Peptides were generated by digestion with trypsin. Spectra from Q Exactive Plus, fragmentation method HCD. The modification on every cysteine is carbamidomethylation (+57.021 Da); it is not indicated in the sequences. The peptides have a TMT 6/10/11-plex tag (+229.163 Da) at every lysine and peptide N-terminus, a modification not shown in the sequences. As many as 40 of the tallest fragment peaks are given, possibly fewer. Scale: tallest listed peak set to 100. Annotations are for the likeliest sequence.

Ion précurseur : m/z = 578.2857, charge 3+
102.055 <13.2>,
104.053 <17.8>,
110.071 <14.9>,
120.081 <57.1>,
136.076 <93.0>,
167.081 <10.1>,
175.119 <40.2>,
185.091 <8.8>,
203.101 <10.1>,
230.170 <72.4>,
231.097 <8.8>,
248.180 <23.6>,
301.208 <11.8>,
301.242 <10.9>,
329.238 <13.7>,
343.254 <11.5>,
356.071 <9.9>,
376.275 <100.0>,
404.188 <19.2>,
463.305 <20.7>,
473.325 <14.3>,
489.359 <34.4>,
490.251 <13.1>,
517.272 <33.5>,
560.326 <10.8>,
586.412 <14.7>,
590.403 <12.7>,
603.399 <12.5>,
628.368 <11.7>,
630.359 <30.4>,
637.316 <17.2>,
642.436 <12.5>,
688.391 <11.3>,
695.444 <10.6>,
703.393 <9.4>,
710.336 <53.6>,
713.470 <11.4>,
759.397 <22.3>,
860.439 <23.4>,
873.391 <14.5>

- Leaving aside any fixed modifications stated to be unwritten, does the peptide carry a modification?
  No modification to report.

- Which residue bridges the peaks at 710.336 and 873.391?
  The separation is 163.055, consistent with tyrosine (Y) at residue mass 163.063.

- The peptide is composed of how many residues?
  12 residues long.

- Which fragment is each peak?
  - 175.119: y1 +R
- 404.188: y3 +ND
- 517.272: y4 +L
- 630.359: y5 +L
- 759.397: y6 +E
- 860.439: y7 +T
- 301.208: b1 +A
- 710.336: b4 +YDM
- 873.391: b5 +Y
- 102.055: imm(E)
- 104.053: imm(M)
- 136.076: imm(Y)
- 230.170: tag ion

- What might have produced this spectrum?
  AYDMYTELLNDR
Match confidence: 0.99

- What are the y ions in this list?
  y1, y3, y4, y5, y6 and y7.

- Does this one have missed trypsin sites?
  Zero.

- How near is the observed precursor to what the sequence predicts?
  Calculated m/z: 578.2853; error: +0.7 ppm.